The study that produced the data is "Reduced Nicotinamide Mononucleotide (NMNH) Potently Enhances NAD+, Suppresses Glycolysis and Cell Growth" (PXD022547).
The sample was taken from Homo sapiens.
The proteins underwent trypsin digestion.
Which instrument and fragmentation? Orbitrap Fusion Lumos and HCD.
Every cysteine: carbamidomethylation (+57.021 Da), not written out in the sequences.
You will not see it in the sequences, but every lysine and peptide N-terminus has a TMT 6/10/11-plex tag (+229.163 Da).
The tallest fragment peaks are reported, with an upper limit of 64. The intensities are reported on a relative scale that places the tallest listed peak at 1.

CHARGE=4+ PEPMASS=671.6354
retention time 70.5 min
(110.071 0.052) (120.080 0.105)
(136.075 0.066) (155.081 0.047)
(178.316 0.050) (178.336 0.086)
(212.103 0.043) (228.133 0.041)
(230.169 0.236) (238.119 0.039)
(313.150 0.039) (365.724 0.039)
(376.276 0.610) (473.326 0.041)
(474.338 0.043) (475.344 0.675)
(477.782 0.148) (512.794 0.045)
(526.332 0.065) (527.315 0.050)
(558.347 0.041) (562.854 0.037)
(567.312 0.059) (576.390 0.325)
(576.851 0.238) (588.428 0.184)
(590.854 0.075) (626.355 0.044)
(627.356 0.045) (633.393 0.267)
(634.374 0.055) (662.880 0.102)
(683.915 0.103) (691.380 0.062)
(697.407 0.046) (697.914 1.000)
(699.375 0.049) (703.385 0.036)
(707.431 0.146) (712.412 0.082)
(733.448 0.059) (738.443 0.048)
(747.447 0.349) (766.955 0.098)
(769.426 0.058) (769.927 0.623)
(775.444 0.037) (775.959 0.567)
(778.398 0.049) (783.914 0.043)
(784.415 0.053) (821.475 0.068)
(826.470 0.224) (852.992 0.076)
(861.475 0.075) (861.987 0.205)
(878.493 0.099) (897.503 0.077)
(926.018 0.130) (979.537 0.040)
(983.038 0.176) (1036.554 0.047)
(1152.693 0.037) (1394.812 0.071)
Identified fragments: y1 at 376.276, y2 at 475.344, y3 at 576.390, y4 at 707.431, y5 at 821.475, y6 at 878.493, y7 at 979.537, y8 at 1036.554, y9++ at 567.312, b7++ at 477.782, b8++ at 527.315, b9 at 1152.693, b9++ at 576.851, b10++ at 633.393, b11 at 1394.812, b11++ at 697.914, b12++ at 747.447, b13++ at 775.959, b15++ at 852.992, y6-NH3 at 861.475, b12-H2O++ at 738.443, b13-H2O++ at 766.955, internal-GP at 155.081, internal-GPG at 212.103, internal-GPGT at 313.150, whole tag at 230.169
Candidate: AALRPTDVVLEVGPGTGNMTVK 99%
Explained intensity: 62%
Cleavages seen: 15 of 21
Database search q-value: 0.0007